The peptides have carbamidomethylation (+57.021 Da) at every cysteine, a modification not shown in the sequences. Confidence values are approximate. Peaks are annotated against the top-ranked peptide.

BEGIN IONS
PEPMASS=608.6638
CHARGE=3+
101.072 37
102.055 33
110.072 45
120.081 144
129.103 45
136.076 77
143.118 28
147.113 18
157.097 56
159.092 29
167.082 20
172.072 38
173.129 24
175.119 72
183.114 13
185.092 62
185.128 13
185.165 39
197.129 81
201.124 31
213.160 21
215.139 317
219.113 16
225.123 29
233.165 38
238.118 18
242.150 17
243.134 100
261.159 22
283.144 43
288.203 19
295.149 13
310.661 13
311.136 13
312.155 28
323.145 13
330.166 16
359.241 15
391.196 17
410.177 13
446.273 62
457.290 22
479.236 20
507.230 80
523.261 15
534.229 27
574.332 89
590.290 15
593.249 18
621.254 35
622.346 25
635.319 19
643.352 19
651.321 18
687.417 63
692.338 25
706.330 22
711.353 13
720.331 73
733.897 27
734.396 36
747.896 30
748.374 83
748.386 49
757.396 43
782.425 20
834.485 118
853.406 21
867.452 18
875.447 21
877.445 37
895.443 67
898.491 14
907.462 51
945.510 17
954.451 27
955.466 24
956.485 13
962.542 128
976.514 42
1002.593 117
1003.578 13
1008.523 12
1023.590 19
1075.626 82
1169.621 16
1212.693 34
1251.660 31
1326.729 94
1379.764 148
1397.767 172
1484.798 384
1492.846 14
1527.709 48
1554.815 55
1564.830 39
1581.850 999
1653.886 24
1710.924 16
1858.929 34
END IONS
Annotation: 175.119 [y1], 288.203 [y2], 359.241 [y3], 446.273 [y4], 574.332 [y5], 687.417 [y6], 834.485 [y7], 962.542 [y8], 1075.626 [y9], 1212.693 [y10], 1326.729 [y12], 1397.767 [y13], 1484.798 [y14], 1581.850 [y15], 243.134 [b2], 945.510 [y8-NH3], 1379.764 [y13-H2O], 733.897 [y14-H2O(2+)], 734.396 [y14-NH3(2+)], 1564.830 [y15-NH3], 782.425 [y15-H2O(2+)], 225.123 [b2-H2O], 102.055 [a1], 215.139 [a2], 157.097 [PS-CO internal], 167.082 [PS-H2O internal], 185.092 [PS internal], 185.128 [AL internal], 233.165 [FL-CO internal], 242.150 [LQ internal], 261.159 [FL internal], 323.145 [AGGH internal], 507.230 [PSAGGH internal], 101.072 [immonium Q], 110.072 [immonium H], 120.081 [immonium F]
Matches:
* ELPSAGGHLQFLQSALR, 99%
Modifications: none
Calculated mass: 1822.9690 Da
Precursor error: +0.3 ppm
Explained intensity: 65%
Cleavages seen: 14 of 16
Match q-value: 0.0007
Species: Gallus gallus
Stretches of unproven order: E1-L2

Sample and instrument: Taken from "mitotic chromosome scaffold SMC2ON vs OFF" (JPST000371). Sampled organism(s): Gallus gallus. The study compares the protein composition of mitotic chromosome scaffolds from chicken cells with the condensin subunit SMC2 switched on or off. It uses SILAC labelling so that both conditions are mixed and quantified within the same runs. Conditions of this sample: material: mitotic chromosome scaffold; silac mix: SMC2 on versus SMC2 off. The peptides come from proteins digested with trypsin. The spectra were recorded on LTQ Orbitrap Velos.